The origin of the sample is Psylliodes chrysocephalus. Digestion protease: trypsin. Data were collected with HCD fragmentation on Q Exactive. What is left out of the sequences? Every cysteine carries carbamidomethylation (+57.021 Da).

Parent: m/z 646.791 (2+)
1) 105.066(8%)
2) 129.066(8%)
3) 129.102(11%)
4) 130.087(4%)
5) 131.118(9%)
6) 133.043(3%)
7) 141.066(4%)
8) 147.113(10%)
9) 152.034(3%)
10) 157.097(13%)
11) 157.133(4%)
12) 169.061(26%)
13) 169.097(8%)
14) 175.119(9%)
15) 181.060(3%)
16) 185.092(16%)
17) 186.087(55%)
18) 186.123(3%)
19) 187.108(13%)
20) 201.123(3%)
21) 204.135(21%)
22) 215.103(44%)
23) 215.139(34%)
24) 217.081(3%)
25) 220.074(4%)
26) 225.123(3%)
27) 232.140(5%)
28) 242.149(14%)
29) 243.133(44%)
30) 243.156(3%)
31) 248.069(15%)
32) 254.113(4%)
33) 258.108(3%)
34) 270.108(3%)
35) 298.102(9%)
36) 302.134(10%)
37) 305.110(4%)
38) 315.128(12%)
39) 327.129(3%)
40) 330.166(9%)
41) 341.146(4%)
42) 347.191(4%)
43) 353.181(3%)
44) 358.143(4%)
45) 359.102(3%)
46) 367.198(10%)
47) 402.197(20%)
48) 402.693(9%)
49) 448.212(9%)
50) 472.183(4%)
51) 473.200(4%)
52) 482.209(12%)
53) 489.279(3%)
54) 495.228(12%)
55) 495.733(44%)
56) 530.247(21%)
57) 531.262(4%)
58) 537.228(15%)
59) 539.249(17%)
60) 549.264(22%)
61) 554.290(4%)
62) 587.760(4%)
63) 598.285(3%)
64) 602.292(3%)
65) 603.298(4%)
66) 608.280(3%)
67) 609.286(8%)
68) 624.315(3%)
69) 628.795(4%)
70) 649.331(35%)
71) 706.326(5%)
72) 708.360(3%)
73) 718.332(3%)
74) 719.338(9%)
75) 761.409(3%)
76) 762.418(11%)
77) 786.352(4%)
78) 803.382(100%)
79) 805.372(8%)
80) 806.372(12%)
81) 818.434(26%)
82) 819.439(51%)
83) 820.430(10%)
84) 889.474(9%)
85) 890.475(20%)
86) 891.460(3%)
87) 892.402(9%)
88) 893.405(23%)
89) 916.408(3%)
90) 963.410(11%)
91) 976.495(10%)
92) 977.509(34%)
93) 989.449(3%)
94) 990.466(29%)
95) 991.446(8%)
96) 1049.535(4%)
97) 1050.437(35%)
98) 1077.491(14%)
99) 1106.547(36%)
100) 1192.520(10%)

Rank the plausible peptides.
LESCPGCSLNR [confident]

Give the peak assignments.
133.04 → Imm-C(cam)
175.12 → y1
215.14 → a2
225.12 → b2-H2O
243.13 → b2
330.17 → b3
402.20 → y7^2
472.18 → b4-H2O
473.20 → y8-H2O^2
482.21 → y8^2
489.28 → y4
706.33 → y6
786.35 → y7-NH3
803.38 → y7
963.41 → y8
1050.44 → y9
Probable co-eluting peptide: VDSPSSSTYYGK (2+, m/z 645.80): y1 147.11, y2 204.14, b2 215.10, b3 302.13, y3 367.20, y7 805.37, y8 892.40, y9 989.45